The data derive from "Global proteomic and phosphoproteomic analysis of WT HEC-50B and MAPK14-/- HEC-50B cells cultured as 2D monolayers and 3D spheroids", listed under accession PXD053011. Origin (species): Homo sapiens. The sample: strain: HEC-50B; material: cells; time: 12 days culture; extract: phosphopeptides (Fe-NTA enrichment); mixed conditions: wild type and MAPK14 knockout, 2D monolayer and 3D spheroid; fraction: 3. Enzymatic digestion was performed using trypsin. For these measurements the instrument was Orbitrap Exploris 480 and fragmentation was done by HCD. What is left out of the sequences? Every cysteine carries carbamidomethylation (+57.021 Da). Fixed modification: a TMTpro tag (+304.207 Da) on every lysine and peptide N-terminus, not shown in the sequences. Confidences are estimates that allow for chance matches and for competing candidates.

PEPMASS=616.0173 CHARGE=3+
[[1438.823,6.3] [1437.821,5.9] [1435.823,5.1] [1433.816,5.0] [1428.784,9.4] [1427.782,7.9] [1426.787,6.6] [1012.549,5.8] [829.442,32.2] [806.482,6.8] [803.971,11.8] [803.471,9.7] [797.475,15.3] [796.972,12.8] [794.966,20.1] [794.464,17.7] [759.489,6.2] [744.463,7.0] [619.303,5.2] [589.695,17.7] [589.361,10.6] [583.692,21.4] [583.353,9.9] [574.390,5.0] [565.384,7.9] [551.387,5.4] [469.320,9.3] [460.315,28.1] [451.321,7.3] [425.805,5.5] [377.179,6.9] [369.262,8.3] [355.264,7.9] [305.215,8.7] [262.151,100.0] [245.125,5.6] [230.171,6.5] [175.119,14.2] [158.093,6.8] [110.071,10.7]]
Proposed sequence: KLS[Phospho]PIIEDSR
Posterior probability: 0.99
PTMs: phosphorylation on S3; Chemical formula: C66[13C]14H139N16[15N]4O26P; Calculated mass: 1845.0258 Da; Bond coverage: 7 of 9; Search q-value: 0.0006; Protein: Mitotic checkpoint serine/threonine-protein kinase BUB1 beta (BUB1B, O60566); Residues: 668-677; Species: Homo sapiens; Measured neutral mass: 1845.030 Da
Labelled peaks:
[[1438.823,6.3] [n/a] [1437.821,5.9] [n/a] [1435.823,5.1] [n/a] [1433.816,5.0] [n/a] [1428.784,9.4] [n/a] [1427.782,7.9] [n/a] [1426.787,6.6] [n/a] [1012.549,5.8] [n/a] [829.442,32.2] [y7] [806.482,6.8] [n/a] [803.971,11.8] [n/a] [803.471,9.7] [n/a] [797.475,15.3] [n/a] [796.972,12.8] [n/a] [794.966,20.1] [n/a] [794.464,17.7] [n/a] [759.489,6.2] [n/a] [744.463,7.0] [n/a] [619.303,5.2] [y5] [589.695,17.7] [n/a] [589.361,10.6] [n/a] [583.692,21.4] [n/a] [583.353,9.9] [prec-H3PO4^3+] [574.390,5.0] [n/a] [565.384,7.9] [b5-H3PO4^2+] [551.387,5.4] [n/a] [469.320,9.3] [n/a] [460.315,28.1] [b3-H3PO4^2+] [451.321,7.3] [n/a] [425.805,5.5] [b2^2+] [377.179,6.9] [y3] [369.262,8.3] [b1^2+] [355.264,7.9] [n/a] [305.215,8.7] [intact tag] [262.151,100.0] [y2] [245.125,5.6] [y2-NH3] [230.171,6.5] [n/a] [175.119,14.2] [y1] [158.093,6.8] [y1-NH3] [110.071,10.7] [n/a]]